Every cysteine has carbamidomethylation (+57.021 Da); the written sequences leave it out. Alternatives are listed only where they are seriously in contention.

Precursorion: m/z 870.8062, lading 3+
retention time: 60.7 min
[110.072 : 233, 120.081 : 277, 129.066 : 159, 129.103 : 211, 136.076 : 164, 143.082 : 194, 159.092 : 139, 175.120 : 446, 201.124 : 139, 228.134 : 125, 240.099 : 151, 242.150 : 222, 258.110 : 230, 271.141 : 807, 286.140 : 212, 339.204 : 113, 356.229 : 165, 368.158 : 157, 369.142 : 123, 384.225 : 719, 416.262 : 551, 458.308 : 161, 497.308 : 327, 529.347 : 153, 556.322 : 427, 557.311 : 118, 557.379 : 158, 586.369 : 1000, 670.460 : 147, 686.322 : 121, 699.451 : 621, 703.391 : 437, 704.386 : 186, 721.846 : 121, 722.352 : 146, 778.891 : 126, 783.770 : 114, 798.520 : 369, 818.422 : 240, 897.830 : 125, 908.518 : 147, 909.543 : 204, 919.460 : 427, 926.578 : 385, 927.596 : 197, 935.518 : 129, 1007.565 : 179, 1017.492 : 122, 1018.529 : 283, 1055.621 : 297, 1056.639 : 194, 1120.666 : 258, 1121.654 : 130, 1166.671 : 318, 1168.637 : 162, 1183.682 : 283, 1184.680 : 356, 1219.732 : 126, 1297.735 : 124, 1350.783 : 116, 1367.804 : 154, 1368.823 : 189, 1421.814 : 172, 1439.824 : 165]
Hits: {"AQLIGTCSQNVAAIQEQVLGLGALR": 0.90}
Mods: only the fixed ones
Error: +0.3 ppm
From protein: Hsp70-binding protein 1 (HSPBP1, Q9NZL4)
Species: Homo sapiens
Measured neutral mass: 2609.397 Da
Interpreted peaks:
* 175.120 = y1
* 416.262 = y4
* 529.347 = y5
* 586.369 = y6
* 699.451 = y7
* 798.520 = y8
* 926.578 = y9
* 1055.621 = y10
* 1183.682 = y11
* 1367.804 = y13
* 1350.783 = y13-NH3
* 1421.814 = y14-NH3
* 228.134 = internal GLG
* 242.150 = internal VAA
* 384.225 = internal AAIQ
* 1184.680 = y11 M+1

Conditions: Taxonomy: Homo sapiens. Which fragmentation method? HCD.